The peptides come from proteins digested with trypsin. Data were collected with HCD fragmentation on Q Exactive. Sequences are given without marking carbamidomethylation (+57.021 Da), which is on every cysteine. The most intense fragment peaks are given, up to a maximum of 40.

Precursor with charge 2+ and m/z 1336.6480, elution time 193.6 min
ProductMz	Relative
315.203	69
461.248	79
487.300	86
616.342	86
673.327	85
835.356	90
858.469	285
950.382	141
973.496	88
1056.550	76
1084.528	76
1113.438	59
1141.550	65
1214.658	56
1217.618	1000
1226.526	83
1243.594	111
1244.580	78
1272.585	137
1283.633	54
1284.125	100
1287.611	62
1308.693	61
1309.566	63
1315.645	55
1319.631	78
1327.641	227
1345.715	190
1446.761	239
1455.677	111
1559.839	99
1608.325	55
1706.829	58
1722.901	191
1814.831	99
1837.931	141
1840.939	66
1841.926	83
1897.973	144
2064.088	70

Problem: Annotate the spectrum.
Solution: [(487.30, "y4"), (616.34, "y5 +E"), (858.47, "y7 +LE"), (973.50, "y8 +D"), (1217.62, "y10 +PF"), (1345.72, "y11 +K"), (1446.76, "y12 +T"), (1559.84, "y13 +L"), (1722.90, "y14 +Y"), (1837.93, "y15 +D"), (1084.53, "y19^2"), (1141.55, "y20^2 +N"), (1243.59, "y22^2 +GF"), (835.36, "b9"), (950.38, "b10 +D"), (1113.44, "b11 +Y"), (1226.53, "b12 +L"), (1455.68, "b14 +TK"), (1814.83, "b17 +PFD"), (1309.57, "b13-H2O"), (1327.64, "precursor-H2O^2")]

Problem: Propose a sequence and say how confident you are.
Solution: VSGFNSGADDYLTKPFDLEELQAR - very high, 99%

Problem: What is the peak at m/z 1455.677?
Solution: The peak at m/z 1455.677 is the ion b14, which here means the first 14 residues (VSGFNSGADDYLTK), charge 1+.

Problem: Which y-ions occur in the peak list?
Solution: y4, y5, y7, y8, y10, y11, y12, y13, y14, y15, y19, y20 and y22.

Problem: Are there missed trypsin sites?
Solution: No missed cleavages.

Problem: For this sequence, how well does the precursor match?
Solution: The expected m/z is 1336.6456, making the error +1.8 ppm.